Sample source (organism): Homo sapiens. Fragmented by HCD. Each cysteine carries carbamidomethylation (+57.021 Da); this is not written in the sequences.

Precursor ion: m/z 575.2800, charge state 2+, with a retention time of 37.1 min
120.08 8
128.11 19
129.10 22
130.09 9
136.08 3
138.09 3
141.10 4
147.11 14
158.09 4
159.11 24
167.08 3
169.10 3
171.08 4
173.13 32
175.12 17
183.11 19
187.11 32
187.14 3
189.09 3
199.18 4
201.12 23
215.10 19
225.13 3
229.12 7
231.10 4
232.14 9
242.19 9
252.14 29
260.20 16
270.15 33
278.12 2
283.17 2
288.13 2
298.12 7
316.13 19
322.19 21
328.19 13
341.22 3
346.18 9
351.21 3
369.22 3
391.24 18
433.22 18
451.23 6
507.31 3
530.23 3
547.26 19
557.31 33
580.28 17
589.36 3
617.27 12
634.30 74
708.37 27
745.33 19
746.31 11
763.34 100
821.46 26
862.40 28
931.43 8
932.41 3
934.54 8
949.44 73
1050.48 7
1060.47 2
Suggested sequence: VTSVESNSNGR (confidence 99%)
PTMs: none
Elemental formula: C44H76N16O20
Monoisotopic mass: 1148.5422 Da
Precursor error: +2.8 ppm
Protein match: Pleckstrin (PLEK, P08567)
Residues whose order the peaks leave open: none
Annotated peaks: y7 at 763.34; y6 at 634.30; y9 at 949.44; b3-18 at 270.15; int SV at 187.11; a2 at 173.13; y8 at 862.40; int SV-28 at 159.11; b2 at 201.12; y5 at 547.26; y7-18 at 745.33; int NSN at 316.13; b2-18 at 183.11; y4 at 433.22; y1 at 175.12; y6-17 at 617.27; y7-17 at 746.31; y3 at 346.18; y2 at 232.14; y9-18 at 931.43; int VE at 229.12; y10 at 1050.48; y1-17 at 158.09; int TS-18 at 171.08; y5-17 at 530.23; y9-17 at 932.41; int TS at 189.09; b4-18 at 369.22; int SV-18 at 169.10